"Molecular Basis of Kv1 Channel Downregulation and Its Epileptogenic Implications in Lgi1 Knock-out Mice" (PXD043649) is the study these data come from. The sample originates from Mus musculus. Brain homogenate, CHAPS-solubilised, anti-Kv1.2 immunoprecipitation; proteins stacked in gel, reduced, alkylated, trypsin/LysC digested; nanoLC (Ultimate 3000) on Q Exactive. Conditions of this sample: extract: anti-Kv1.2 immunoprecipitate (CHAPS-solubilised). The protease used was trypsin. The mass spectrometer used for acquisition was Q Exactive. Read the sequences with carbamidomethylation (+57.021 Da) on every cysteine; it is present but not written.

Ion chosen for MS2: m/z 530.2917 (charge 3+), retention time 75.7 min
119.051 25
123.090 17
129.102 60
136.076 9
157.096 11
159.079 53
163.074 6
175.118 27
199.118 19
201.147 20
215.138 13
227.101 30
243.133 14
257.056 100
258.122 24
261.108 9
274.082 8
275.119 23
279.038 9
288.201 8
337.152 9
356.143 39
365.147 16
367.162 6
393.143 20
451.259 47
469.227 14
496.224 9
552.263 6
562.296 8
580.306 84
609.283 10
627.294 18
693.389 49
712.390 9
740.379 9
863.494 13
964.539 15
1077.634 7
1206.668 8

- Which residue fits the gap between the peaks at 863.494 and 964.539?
  With a residue mass of 101.048, threonine (T) matches the gap of 101.045.

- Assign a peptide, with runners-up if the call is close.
  GVPEELTGLLEYLR
Probability correct: 0.99

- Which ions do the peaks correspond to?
  y4: 580.306
a2: 129.102
y5: 693.389
y3: 451.259
int. PEE: 356.143
y1: 175.118
int. PEELTG: 627.294
y8: 964.539
int. PEEL: 469.227
y7: 863.494
b2: 157.096
imm. Y: 136.076
y4-18: 562.296
y2: 288.201
y10: 1206.668